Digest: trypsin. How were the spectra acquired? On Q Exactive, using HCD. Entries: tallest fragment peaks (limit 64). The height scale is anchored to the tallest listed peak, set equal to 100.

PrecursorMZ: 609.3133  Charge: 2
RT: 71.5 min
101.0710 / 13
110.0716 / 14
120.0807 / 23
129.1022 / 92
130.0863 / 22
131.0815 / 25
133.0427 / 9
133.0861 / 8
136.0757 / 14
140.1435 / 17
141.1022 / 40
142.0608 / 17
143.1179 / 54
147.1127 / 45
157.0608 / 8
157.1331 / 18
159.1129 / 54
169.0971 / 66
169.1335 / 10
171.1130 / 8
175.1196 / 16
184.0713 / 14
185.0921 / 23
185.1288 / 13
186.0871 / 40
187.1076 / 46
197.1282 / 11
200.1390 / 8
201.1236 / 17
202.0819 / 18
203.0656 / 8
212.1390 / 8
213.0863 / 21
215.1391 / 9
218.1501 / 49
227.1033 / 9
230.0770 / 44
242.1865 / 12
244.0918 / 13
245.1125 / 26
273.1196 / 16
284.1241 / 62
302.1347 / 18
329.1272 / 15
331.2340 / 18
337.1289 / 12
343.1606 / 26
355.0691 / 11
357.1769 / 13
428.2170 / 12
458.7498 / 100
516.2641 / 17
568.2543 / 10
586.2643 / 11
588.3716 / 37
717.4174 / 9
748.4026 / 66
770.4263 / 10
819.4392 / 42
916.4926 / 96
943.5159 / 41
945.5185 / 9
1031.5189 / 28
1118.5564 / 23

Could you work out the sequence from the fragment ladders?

Precursor (2+) at m/z 609.3133: neutral mass 1216.612 Da.

From a start of water plus a proton (19.018), the y ions read from the C-terminal end:
y1 147.1127: +128.0949 = K
y2 218.1501: +71.0374 = A
y3 331.2340: +113.0839 = L/I
y? 588.3716: +257.1376 = a gap that could be E + K, or R + T
y? 748.4026: +160.0310 = C(+57.02)
y? 819.4392: +71.0366 = A
y? 916.4926: +97.0534 = P
y? 1031.5189: +115.0263 = D
y? 1118.5564: +87.0375 = S
MH+ - last y ion: 99.06 = V

The b ladder begins at 1.007 (a proton) and is read from the N-terminus:
b2 187.1076: +186.1003 = a gap that could be S + V
b3 302.1347: +115.0271 = D

From these steps alone: VSDPAC[Carbamidomethyl](257.1376 Da)LAK. L is written for L/I.

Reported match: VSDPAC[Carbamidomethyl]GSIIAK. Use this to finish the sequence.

257.1376 = GSI (calculated 257.138)
The whole peptide comes to 1216.612 Da, against 1216.612 measured.

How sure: confident
Explained peaks:
y1 147.1127
y2 218.1501
y3 331.2340
y6 588.3716
y7 748.4026
y8 819.4392
y9 916.4926
y9^2 458.7498
y10 1031.5189
y10^2 516.2641
y11 1118.5564
b2 187.1076
b3 302.1347
y1-18 129.1022
y1-17 130.0863
y2-18 200.1390
y2-17 201.1236
b2-18 169.0971
b3-18 284.1241
a2 159.1129
internal IA-28 157.1331
internal DP-28 185.0921
internal IA 185.1288
internal SD 203.0656
internal DP 213.0863
internal PAC[Carbamidomethyl] 329.1272
internal PAC[Carbamidomethyl]GSI 586.2643
immonium C(cam) 133.0427